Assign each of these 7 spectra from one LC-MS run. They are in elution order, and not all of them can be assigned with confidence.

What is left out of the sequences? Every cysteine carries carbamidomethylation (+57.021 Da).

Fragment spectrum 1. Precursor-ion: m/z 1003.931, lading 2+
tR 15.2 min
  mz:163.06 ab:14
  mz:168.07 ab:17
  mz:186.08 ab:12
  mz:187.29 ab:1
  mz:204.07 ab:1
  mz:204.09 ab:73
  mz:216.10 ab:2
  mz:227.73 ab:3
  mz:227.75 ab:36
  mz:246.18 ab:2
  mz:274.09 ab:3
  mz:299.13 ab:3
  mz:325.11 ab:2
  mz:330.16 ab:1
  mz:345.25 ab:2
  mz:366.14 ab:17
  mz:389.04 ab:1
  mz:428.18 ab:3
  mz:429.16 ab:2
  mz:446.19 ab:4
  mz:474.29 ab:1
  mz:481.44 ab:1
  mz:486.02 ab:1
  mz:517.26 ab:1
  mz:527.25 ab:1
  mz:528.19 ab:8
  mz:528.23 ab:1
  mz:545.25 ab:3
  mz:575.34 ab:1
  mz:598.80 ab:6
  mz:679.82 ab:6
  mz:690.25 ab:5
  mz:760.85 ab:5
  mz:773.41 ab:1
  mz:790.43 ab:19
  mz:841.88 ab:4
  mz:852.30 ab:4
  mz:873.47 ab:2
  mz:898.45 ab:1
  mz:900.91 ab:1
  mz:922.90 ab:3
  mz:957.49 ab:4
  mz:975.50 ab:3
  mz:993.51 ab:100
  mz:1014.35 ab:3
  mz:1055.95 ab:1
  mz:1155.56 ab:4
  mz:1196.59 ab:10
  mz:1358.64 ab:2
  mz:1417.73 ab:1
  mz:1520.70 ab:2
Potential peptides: {"N[Glycan:HexNAc2Hex5]TTEVVK": "90%"}
Mods: an N-glycan of composition HexNAc2Hex5 on N1
Neutral mass: 2005.847 Da
Matched peaks:
246.18: y2+
345.25: y3+
474.29: y4+
575.34: y5+
216.10: b2+
446.19: b4+
545.25: b5+
299.13: b3-H2O+
428.18: b4-H2O+
429.16: b4-NH3+
527.25: b5-H2O+
528.23: b5-NH3+
517.26: a5+
168.07: ox HexNAc-2H2O
186.08: ox HexNAc-H2O
204.09: ox HexNAc
366.14: ox HexHexNAc
528.19: ox Hex2HexNAc
598.80: Y2++
679.82: Y3++
760.85: Y4++
790.43: Y0+
841.88: Y5++
993.51: Y1+
1196.59: Y2+
1358.64: Y3+
1520.70: Y4+
330.16: internal-TEV

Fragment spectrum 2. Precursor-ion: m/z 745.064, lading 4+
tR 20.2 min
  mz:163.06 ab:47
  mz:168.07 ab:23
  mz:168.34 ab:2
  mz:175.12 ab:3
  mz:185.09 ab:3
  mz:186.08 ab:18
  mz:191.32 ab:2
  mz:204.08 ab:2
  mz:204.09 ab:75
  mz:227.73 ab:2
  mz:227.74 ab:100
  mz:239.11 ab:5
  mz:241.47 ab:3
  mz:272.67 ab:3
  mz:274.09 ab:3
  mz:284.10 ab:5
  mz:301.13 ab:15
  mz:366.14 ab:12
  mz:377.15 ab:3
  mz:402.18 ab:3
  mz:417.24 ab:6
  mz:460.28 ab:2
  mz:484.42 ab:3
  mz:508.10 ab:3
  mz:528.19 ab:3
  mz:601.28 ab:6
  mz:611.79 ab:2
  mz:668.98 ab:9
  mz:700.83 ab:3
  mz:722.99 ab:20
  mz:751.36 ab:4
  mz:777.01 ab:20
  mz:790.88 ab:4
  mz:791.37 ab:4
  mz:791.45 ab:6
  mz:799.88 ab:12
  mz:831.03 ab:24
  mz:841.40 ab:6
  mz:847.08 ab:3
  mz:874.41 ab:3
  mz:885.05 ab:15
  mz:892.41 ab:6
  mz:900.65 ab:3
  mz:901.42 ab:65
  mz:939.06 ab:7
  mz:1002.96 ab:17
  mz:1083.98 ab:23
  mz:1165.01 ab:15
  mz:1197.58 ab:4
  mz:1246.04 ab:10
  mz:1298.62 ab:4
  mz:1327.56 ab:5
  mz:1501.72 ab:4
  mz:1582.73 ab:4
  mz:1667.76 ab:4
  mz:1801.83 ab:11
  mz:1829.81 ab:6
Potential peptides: {"YHTHEN[Glycan:HexNAc2Hex6]GTLEIER": "90%"}
Mods: an N-glycan of composition HexNAc2Hex6 on N6
Neutral mass: 2976.227 Da
Matched peaks:
175.12: y1+
417.24: y3+
1197.58: y10+
1298.62: y11+
301.13: b2+
402.18: b3+
168.07: ox HexNAc-2H2O
186.08: ox HexNAc-H2O
204.09: ox HexNAc
366.14: ox HexHexNAc
528.19: ox Hex2HexNAc
601.28: Y1+++
668.98: Y2+++
722.99: Y3+++
777.01: Y4+++
799.88: Y0++
831.03: Y5+++
901.42: Y1++
1002.96: Y2++
1083.98: Y3++
1165.01: Y4++
1246.04: Y5++
1801.83: Y1+
239.11: internal-HT

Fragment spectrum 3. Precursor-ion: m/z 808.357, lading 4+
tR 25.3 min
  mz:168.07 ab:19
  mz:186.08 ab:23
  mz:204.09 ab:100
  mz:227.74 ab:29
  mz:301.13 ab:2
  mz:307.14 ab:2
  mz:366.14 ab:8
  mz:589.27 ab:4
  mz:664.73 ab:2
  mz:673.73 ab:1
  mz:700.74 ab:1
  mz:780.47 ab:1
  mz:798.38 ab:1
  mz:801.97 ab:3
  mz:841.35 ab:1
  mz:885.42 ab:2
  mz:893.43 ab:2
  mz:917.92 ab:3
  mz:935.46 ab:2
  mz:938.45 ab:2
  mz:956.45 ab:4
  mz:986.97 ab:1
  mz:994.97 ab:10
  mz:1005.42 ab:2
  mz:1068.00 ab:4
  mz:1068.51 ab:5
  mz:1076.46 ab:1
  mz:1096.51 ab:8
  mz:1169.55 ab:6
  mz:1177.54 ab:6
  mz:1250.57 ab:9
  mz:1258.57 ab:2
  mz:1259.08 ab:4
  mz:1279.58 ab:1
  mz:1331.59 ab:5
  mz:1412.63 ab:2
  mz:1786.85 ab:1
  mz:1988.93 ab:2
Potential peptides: {"LNQASFHSAPNVN[Glycan:HexNAc4Hex3Fuc1]VCK": "90%"}
Mods: an N-glycan of composition HexNAc4Hex3Fuc1 on N13
Neutral mass: 3229.399 Da
Matched peaks:
307.14: y2+
798.38: b7+
885.42: b8+
956.45: b9+
938.45: b9-H2O+
168.07: ox HexNAc-2H2O
186.08: ox HexNAc-H2O
204.09: ox HexNAc
366.14: ox HexHexNAc
589.27: Y3++++
893.43: Y0++
994.97: Y1++
1068.00: Y1+Fuc++
1096.51: Y2++
1169.55: Y2+Fuc++
1177.54: Y3++
1258.57: Y4++
1988.93: Y1+
1068.51: Y1+Fuc++ iso1
1259.08: Y4++ iso1

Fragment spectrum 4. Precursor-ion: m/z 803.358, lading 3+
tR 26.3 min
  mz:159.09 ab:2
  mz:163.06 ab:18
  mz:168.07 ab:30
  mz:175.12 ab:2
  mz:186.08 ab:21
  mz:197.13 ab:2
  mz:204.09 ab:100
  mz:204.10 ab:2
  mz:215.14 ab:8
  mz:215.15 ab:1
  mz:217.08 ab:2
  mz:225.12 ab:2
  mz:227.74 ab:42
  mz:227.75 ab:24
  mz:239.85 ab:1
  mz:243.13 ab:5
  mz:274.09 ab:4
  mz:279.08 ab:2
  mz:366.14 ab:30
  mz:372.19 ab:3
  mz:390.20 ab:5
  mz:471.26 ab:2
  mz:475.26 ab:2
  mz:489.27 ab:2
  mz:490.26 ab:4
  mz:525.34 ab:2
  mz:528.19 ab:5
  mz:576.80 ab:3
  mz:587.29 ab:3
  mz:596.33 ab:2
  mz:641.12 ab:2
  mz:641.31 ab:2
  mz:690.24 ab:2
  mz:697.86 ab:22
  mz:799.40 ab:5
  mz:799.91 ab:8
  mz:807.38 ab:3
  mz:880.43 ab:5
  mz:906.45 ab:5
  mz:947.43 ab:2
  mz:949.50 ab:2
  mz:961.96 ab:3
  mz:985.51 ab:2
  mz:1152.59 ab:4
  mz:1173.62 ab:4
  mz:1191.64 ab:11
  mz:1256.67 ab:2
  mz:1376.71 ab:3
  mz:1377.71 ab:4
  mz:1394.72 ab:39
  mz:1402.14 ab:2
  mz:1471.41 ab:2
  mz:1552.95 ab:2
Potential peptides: {"EIFVVN[Glycan:HexNAc2Hex5]GTQGK": "90%"}
Mods: an N-glycan of composition HexNAc2Hex5 on N6
Neutral mass: 2407.052 Da
Matched peaks:
490.26: y5+
949.50: y9+
475.26: y9++
243.13: b2+
390.20: b3+
489.27: b4+
587.29: y6-NH3+
225.12: b2-H2O+
372.19: b3-H2O+
471.26: b4-H2O+
215.14: a2+
168.07: ox HexNAc-2H2O
186.08: ox HexNAc-H2O
204.09: ox HexNAc
366.14: ox HexHexNAc
528.19: ox Hex2HexNAc
596.33: Y0++
641.31: Y4+++
697.86: Y1++
799.40: Y2++
880.43: Y3++
1191.64: Y0+
1394.72: Y1+
799.91: Y2++ iso1

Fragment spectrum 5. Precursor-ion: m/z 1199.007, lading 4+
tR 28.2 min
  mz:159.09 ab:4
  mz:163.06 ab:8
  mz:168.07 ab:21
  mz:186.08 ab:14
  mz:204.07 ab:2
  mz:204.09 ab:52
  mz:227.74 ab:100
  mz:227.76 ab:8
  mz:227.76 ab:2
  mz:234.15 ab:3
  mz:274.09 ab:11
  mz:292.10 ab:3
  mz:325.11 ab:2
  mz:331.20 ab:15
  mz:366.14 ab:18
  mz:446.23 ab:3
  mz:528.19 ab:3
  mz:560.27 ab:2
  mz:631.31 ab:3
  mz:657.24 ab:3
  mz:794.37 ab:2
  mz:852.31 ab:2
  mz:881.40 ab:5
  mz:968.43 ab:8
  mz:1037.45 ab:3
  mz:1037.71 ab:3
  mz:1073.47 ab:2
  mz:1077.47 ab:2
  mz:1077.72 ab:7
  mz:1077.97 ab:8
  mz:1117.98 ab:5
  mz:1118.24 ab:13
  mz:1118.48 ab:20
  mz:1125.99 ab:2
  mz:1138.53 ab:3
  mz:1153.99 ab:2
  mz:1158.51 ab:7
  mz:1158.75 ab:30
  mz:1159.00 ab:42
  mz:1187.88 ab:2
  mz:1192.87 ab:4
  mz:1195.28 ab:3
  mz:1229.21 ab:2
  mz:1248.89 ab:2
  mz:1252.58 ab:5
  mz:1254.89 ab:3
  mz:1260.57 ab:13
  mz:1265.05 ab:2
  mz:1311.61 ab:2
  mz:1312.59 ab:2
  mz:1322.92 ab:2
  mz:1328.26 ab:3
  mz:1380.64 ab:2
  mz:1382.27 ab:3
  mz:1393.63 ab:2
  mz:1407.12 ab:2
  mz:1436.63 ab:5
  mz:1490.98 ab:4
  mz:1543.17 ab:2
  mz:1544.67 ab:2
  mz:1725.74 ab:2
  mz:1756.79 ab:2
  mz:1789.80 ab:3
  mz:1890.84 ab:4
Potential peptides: {"WPADKENDTGIVGQHSSCDVQGGGISSYANDPSK with an N-glycan of about 1216 Da, composition not settled": "90%"}
Neutral mass: 4791.999 Da
Matched peaks:
234.15: y2+
331.20: y3+
446.23: y4+
560.27: y5+
631.31: y6+
794.37: y7+
881.40: y8+
968.43: y9+
1138.53: y11+
1252.58: y13+
1380.64: y14+
1125.99: y22++
1260.57: y25++
168.07: ox HexNAc-2H2O
186.08: ox HexNAc-H2O
204.09: ox HexNAc
366.14: ox HexHexNAc
528.19: ox Hex2HexNAc
1077.47: Y4++++
1117.98: Y5++++
1192.87: Y0+++
1328.26: Y2+++
1382.27: Y3+++
159.09: Imm-W
1077.72: Y4++++ iso1
1077.97: Y4++++ iso2
1118.24: Y5++++ iso1
1118.48: Y5++++ iso2

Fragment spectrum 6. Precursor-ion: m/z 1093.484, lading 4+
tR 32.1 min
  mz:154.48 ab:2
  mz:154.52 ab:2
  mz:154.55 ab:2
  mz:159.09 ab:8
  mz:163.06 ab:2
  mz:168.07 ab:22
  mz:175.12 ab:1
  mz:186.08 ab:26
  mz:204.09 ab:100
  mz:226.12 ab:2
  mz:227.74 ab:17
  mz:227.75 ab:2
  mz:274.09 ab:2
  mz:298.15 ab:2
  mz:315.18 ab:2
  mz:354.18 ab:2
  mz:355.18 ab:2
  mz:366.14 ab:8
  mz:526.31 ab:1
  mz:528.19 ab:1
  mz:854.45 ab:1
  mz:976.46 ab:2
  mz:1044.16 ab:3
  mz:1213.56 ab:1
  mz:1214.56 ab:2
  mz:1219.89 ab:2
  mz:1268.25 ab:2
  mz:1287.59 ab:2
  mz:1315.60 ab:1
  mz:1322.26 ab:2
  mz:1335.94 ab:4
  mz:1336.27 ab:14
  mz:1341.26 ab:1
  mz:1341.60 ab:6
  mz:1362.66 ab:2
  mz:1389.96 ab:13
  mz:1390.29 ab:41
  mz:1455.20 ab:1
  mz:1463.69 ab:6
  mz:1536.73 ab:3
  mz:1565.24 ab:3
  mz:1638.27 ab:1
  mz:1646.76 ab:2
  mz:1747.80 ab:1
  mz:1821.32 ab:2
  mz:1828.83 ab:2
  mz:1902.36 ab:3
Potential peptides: unidentified
Neutral mass: 4369.907 Da

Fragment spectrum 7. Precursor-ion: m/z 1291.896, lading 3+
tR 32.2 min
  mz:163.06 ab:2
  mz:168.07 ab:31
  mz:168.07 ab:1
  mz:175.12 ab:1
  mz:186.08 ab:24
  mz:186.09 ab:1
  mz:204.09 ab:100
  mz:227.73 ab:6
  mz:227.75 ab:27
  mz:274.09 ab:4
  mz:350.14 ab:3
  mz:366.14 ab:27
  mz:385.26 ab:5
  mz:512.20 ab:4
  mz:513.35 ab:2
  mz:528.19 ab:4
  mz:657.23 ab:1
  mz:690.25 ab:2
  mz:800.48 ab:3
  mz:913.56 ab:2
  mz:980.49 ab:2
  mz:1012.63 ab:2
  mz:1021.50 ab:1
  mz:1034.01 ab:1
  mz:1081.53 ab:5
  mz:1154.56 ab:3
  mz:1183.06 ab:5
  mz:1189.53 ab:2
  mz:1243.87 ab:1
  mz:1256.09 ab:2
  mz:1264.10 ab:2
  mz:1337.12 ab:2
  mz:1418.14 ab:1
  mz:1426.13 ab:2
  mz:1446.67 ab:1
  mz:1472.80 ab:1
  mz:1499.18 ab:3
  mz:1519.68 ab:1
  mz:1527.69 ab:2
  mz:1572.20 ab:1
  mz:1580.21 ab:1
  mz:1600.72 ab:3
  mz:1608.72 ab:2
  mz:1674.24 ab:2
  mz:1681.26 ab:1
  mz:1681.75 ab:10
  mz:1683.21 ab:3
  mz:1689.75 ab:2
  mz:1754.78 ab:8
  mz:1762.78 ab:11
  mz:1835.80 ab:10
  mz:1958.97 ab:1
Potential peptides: {"GEGNETNNMVITWKPLR plus an N-glycan near 1915 Da; its composition is open": "90%"}
Neutral mass: 3872.666 Da
Matched peaks:
175.12: y1+
385.26: y3+
513.35: y4+
800.48: y6+
913.56: y7+
1012.63: y8+
1472.80: y12+
168.07: ox HexNAc-2H2O
186.08: ox HexNAc-H2O
204.09: ox HexNAc
366.14: ox HexHexNAc
512.20: ox HexHexNAcFuc
528.19: ox Hex2HexNAc
1081.53: Y1++
1154.56: Y1+Fuc++
1183.06: Y2++
1256.09: Y2+Fuc++
1264.10: Y3++
1958.97: Y0+

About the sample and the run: The proteins had been digested by trypsin. Tandem mass spectra were obtained by HCD.